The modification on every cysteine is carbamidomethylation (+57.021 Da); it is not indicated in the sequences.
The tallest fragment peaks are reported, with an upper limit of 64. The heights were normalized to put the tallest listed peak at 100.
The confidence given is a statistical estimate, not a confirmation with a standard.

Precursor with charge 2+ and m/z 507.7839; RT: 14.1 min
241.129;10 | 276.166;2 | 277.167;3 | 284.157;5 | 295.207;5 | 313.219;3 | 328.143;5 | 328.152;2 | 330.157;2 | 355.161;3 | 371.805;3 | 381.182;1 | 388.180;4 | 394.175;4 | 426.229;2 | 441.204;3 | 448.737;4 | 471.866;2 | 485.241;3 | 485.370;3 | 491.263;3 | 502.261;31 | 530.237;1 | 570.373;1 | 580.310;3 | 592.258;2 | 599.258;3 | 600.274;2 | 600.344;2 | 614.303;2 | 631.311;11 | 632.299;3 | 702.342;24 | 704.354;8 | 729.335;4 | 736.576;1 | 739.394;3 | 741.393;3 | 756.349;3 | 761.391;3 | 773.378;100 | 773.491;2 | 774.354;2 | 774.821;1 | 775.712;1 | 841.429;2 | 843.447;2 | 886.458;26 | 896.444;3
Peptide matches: {"KLAAEPETR": "99%"}
Modified residues: none
Formula: C43H75N13O15
Calculated mass: 1013.5506 Da
Mass error: +2.6 ppm
Bonds covered: 6 of 8
Source protein: N5-carboxyaminoimidazole ribonucleotide synthase (purK, A0A0H3CBG8)
Position in protein: 327-335
Measured neutral mass: 1013.553 Da
Order not fixed by the main ion series: P6-E7, T8-R9
Labelled peaks: [(773.38, "y7"), (502.26, "y4"), (886.46, "y8"), (702.34, "y6"), (631.31, "y5"), (295.21, "b3-H2O"), (388.18, "y3-NH3"), (485.24, "y4-NH3"), (739.39, "b7"), (313.22, "b3"), (756.35, "y7-NH3"), (328.15, "internal-PET"), (276.17, "y2")]

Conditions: The specimen is from Caulobacter vibrioides NA1000. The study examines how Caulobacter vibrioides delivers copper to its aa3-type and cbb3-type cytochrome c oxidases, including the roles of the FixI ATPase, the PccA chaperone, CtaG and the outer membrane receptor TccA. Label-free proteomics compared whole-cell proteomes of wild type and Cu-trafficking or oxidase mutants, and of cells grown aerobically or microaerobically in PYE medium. The sample: strain: NA1000; material: whole cells. Digest: trypsin. MS instrument: timsTOF Pro.